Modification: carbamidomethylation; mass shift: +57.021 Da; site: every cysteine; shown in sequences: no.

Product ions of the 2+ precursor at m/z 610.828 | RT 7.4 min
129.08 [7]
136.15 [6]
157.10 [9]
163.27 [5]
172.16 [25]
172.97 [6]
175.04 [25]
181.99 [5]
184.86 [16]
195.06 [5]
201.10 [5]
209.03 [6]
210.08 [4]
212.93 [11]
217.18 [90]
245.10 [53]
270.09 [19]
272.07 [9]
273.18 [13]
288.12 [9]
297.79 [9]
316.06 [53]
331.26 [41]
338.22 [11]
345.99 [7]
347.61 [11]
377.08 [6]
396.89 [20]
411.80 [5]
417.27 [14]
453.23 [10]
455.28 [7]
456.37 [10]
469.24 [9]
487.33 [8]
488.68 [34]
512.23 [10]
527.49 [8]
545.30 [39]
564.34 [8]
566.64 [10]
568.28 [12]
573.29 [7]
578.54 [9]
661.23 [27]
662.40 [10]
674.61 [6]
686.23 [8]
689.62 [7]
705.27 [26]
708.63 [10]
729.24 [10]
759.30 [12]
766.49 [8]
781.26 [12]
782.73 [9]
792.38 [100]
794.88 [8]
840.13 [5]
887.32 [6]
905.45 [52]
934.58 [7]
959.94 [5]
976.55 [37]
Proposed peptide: MLALSCKLER
Chance of being right: 99%
Mods: only the fixed ones
Calculated mass: 1219.6417 Da
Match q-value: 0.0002
Residues whose order the peaks leave open: M1-L2, L8-E9
Annotation: y1-H2O (157.10), y1 (175.04), a2 (217.18), b2 (245.10), a3 (288.12), b3 (316.06), y6++ (396.89), y3 (417.27), y7++ (453.23), y8++ (488.68), y4 (545.30), y5 (705.27), y6 (792.38), y7 (905.45), y8 (976.55)

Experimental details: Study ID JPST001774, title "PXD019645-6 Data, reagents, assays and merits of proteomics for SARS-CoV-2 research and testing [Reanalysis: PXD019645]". Cell line lysates digested to peptides, analysed on an Orbitrap Fusion Lumos; includes stable isotope labelled and PRM assays; these runs are reprocessed search results. Enzyme: trypsin. Tandem mass spectra were obtained on Orbitrap Fusion Lumos. Fragment tolerance: 0.5 m/z.